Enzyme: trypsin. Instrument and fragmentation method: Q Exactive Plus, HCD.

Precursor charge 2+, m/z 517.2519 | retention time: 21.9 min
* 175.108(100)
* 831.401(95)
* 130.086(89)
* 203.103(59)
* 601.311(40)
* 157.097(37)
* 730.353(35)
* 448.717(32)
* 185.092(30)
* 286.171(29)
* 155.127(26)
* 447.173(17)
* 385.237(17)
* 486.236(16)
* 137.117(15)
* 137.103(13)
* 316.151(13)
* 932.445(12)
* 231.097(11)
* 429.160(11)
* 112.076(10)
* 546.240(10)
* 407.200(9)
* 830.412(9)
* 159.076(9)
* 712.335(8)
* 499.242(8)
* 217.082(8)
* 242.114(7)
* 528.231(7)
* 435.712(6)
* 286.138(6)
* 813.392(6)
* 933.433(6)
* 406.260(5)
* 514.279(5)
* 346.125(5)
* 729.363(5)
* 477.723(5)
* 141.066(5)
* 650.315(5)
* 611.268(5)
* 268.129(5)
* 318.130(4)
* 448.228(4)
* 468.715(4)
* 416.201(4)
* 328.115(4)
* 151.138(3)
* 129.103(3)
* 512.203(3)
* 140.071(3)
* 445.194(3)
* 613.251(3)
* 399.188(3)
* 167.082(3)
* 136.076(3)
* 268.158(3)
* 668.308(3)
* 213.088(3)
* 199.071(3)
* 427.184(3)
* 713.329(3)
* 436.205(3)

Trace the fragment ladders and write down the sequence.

The precursor appears at m/z 517.2519 with charge 2+; its neutral mass is 1032.489 Da.

Beginning at water plus a proton (19.018), read the y ions from the C-terminus:
y1 155.127: +136.109 = K(+8.01)
y2 286.171: +131.044 = M
y3 385.237: +99.066 = V
y4 514.279: +129.042 = E
y5 601.311: +87.032 = S
y6 730.353: +129.042 = E
y7 831.401: +101.048 = T
y8 932.445: +101.044 = T
Delta (MH+ - last y): 101.05 = T

Peptide match TTTESEVMK[+8.0142]; calc. mass 1032.489 Da.

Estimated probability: 0.99
Peak identities:
- a2, 175.11
- y7, 831.40
- b2, 203.10
- y5, 601.31
- y6, 730.35
- b2-H2O, 185.09
- y2, 286.17
- y1, 155.13
- internal TESE, 447.17
- y3, 385.24
- y1-H2O, 137.12
- internal SEV, 316.15
- y8, 932.45
- internal TE, 231.10
- y7-H2O^2, 407.20
- internal ES, 217.08
- b3-H2O, 286.14
- y7-H2O, 813.39
- y4, 514.28
- internal ESE, 346.13
- internal TES, 318.13
- y7^2, 416.20
- internal ESE-H2O, 328.12
- internal ESEV, 445.19
- y2-H2O, 268.16
- internal TE-H2O, 213.09
- internal ES-H2O, 199.07
- y6-NH3, 713.33